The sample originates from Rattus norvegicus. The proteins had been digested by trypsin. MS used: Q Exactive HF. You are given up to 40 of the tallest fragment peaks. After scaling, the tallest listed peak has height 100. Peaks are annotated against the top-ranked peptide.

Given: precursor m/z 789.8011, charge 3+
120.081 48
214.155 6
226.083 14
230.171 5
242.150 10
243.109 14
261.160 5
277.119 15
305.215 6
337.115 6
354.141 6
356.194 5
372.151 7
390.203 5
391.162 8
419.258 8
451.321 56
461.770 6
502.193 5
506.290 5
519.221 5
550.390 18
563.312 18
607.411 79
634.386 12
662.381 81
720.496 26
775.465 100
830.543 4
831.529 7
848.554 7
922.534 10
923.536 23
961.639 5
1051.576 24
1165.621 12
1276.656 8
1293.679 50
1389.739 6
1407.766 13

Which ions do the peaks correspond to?
  120.081 immonium F
  214.155 int QL-CO
  242.150 int QL
  243.109 int NQ
  261.160 int LF
  277.119 int FE
  305.215 intact tag
  354.141 int ENQ-H2O
  356.194 int NQL
  372.151 int ENQ
  390.203 int LFE
  391.162 int FEN
  419.258 b1
  451.321 y1
  506.290 b2
  519.221 int FENQ
  550.390 y2
  563.312 b3
  607.411 y3
  634.386 a4
  662.381 b4
  720.496 y4
  775.465 b5
  831.529 y5-NH3
  848.554 y5
  922.534 b6
  961.639 y6
  1051.576 b7
  1165.621 b8
  1276.656 b9-NH3
  1293.679 b9
  1389.739 b10-NH3

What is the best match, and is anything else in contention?
(tmtpro)-NSGVLFENQLLQIGVK(tmtpro)
How sure: 0.99

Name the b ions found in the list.
b1, b2, b3, b4, b5, b6, b7, b8 and b9.

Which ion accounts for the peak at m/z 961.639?
At m/z 961.639 the ion is y6, which denotes the last 6 residues (LQIGVK), charge 1+.